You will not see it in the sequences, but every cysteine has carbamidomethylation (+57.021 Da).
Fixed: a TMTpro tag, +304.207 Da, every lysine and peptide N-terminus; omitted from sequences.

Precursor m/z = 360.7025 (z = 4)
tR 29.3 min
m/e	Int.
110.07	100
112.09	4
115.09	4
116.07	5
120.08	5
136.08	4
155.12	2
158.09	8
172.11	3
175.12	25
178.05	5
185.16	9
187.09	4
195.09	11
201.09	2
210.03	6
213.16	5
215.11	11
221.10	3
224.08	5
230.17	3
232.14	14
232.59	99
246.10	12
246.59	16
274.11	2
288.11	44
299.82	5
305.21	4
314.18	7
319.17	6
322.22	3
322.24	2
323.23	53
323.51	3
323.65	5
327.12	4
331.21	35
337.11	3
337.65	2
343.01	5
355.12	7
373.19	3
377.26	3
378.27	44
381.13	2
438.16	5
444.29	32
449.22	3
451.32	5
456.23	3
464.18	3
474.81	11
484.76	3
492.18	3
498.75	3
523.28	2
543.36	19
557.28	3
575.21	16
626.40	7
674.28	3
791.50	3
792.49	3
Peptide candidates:
1) HGCHTVIVGR - 0.99
Elemental formula: C55[13C]7H103N19[15N]2O16S | Calculated monoisotopic mass: 1438.7788 Da | Precursor mass error: +1.5 ppm | Intensity explained: 39% | Source protein: Peroxisomal 2,4-dienoyl-CoA reductase [(3E)-enoyl-CoA-producing] (Decr2, Q9WV68) | Organism: Mus musculus | Measured neutral mass: 1438.781 Da | Residues whose order the peaks leave open: H1-T5
Fragment assignments:
mz,ion
110.07,imm(H)
112.09,imm(R-NH3)
158.09,y1-NH3+
175.12,y1+
215.11,y2-NH3+
232.14,y2+
299.82,b5+++
305.21,tag ion
314.18,y3-NH3+
331.21,y3+
355.12,int(GCH)
444.29,y4+
449.22,b5++
498.75,b6++
543.36,y5+
626.40,y6-H2O+

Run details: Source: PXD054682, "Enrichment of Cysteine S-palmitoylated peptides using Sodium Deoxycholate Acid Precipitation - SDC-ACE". Species listed for the study: Acyrthosiphon pisum and Mus musculus. Sample details: material: tissue membrane protein fraction (pooled TMT mix of six tissues); tmt channels: kidney, heart, brain, liver, brown adipose tissue, white adipose tissue (2 replicates each), tissue mixture; extract: SDC-ACE enriched de-palmitoylated peptides; method: TMTpro labelling, high pH RP fractionation, Orbitrap Exploris 480, HCD; fraction: high pH fraction 04. Proteins were proteolysed with trypsin. The experiment used HCD for fragmentation.